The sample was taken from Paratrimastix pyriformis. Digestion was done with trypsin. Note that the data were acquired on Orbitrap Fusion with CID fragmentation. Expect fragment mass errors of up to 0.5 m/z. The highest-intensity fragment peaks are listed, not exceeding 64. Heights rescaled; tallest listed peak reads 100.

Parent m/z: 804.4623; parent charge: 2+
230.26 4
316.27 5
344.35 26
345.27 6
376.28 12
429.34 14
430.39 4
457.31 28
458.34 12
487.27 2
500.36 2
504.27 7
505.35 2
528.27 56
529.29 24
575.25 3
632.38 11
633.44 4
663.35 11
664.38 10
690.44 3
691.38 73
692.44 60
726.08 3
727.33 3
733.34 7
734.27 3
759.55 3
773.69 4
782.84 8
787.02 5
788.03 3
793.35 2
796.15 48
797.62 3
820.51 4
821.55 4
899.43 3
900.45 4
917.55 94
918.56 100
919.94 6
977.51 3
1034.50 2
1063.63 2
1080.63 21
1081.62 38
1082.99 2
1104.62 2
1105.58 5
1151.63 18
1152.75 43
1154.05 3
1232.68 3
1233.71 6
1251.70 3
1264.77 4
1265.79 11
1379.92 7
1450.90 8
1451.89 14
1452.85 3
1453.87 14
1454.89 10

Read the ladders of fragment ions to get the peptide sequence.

Precursor: m/z 804.4623; charge: 2+; neutral mass: 1606.910 Da.

y series, read from the C-terminus, beginning at water plus a proton (19.018):
y1 376.28: +357.26 = K(+229.16)
y2 504.27: +127.99 = Q
y3 575.25: +70.98 = A
y4 632.38: +57.13 = G
y5 733.34: +100.96 = T
y6 820.51: +87.17 = S
y7 917.55: +97.04 = P
y8 1080.63: +163.08 = Y
y9 1151.63: +71.00 = A
y10 1264.77: +113.14 = L/I
Step from the final y ion to the whole peptide (MH+): 343.15 = N with the terminal +229.16

b-ion series, N-terminus onward, starting at 1.007 (a proton):
b1 344.35: +343.34 = N with the terminal +229.16
b2 457.31: +112.96 = L/I
b3 528.27: +70.96 = A
b4 691.38: +163.11 = Y
b(n) 1104.62: +413.24 = a gap that this step does not resolve
b(n) 1232.68: +128.06 = Q
From the last b ion to the whole peptide (MH+ - H2O): 357.23 = K(+229.16)

This spectrum was matched to [+229.1629]-NIAYPSTGAQK[+229.1629], which has a computed mass of 1606.908 Da. The masses do not tell L from I, so that choice is not read from the ladders.

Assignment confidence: near certain, 99%
Fragment ions:
* 376.28 = y1
* 504.27 = y2
* 575.25 = y3
* 632.38 = y4
* 733.34 = y5
* 820.51 = y6
* 917.55 = y7
* 1080.63 = y8
* 1151.63 = y9
* 1264.77 = y10
* 344.35 = b1
* 457.31 = b2
* 528.27 = b3
* 691.38 = b4
* 1104.62 = b9
* 1232.68 = b10
* 487.27 = y2-NH3
* 899.43 = y7-H2O
* 900.45 = y7-NH3
* 1063.63 = y8-NH3
* 316.27 = a1
* 429.34 = a2
* 500.36 = a3
* 663.35 = a4
* 505.35 = y2 13C
* 529.29 = b3 13C
* 633.44 = y4 13C
* 734.27 = y5 13C